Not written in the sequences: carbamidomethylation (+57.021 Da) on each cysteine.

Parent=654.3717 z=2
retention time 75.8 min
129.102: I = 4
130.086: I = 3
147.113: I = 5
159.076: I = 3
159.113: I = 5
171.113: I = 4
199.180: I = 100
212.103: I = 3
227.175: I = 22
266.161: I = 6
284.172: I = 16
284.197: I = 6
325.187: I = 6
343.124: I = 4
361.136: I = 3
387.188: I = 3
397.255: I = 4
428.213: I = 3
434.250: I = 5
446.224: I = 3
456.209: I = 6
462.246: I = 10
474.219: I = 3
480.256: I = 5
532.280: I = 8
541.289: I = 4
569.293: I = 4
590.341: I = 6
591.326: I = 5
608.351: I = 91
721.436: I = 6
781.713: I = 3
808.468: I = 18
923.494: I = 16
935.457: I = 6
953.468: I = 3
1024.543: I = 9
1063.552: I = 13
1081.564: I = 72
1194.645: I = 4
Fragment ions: 147.11 [y1]; 284.17 [y2]; 397.26 [y3]; 608.35 [y5]; 721.44 [y6]; 808.47 [y7]; 923.49 [y8]; 462.25 [y8^2]; 1024.54 [y9]; 1081.56 [y10]; 541.29 [y10^2]; 1194.65 [y11]; 227.18 [b2]; 284.20 [b3]; 129.10 [y1-H2O]; 130.09 [y1-NH3]; 266.16 [y2-H2O]; 591.33 [y5-NH3]; 1063.55 [y10-H2O]; 532.28 [y10-H2O^2]; 569.29 [b6-H2O]; 199.18 [a2]; 159.08 [int(GT)]; 171.11 [int(IG)]; 212.10 [int(PN)]; 325.19 [int(IPN)]; 361.14 [int(GTDS)]; 387.19 [int(IGTD)]
Candidate sequences:
- LIGTDSIPNLHK 99%
Theoretical neutral mass: 1306.7245 Da
Explained intensity: 89%
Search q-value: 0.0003
Peptide ends: one end was not made by the enzyme
Stretches of unproven order: P8-N9

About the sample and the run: Digestion: trypsin. Mass spectrometer Orbitrap Exploris 480, fragmentation HCD.